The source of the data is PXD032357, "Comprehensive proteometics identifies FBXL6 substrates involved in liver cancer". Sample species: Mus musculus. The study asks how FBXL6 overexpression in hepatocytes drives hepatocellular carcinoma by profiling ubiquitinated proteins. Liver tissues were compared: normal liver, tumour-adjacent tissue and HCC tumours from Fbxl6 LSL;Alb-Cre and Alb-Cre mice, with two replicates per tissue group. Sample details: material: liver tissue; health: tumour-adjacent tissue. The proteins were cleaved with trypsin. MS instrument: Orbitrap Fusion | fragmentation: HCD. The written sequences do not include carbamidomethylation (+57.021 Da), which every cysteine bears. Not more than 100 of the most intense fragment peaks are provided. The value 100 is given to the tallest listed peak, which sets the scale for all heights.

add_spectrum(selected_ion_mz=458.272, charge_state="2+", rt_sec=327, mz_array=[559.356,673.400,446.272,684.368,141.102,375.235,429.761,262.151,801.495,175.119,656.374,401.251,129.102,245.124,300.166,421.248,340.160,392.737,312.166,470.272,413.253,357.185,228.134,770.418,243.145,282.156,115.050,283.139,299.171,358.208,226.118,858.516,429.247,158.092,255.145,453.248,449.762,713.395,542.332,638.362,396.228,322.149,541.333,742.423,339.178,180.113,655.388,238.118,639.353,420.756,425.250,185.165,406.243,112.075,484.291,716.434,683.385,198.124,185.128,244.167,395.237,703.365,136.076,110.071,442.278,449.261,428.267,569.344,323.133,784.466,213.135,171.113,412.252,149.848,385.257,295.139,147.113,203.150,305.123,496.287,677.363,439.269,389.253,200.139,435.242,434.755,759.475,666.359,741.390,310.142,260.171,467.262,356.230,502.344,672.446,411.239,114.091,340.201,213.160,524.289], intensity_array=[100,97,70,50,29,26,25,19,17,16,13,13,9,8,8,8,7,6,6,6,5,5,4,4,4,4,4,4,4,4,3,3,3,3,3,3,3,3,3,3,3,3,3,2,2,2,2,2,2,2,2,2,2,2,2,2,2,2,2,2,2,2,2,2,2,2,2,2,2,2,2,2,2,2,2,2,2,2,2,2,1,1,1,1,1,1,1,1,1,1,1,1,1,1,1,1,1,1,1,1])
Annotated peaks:
158.092 y1-NH3
175.119 y1
185.128 int LA
200.139 int NL-CO
228.134 int NL
245.124 y2-NH3
262.151 y2
299.171 int NLA
339.178 b2-H2O
340.160 b2-NH3
357.185 b2
358.208 y3-NH3
375.235 y3
412.252 int NLAL
429.247 y4-NH3
442.278 a3
446.272 y4
449.762 precursor-NH3++
453.248 b3-NH3
470.272 b3
542.332 y5-NH3
559.356 y5
655.388 y6-H2O
656.374 y6-NH3
673.400 y6
Proposed sequence: K[GG]NLALSR (confident, 99%)
Modifications: a diglycine remnant of ubiquitin on K1
Chemical formula: C38H70N14O12
Calculated monoisotopic mass: 914.5298 Da
Share of listed intensity explained: 57%
Cleavages seen: 6 of 6
Measured neutral mass: 914.529 Da
Residues the ladder does not order: none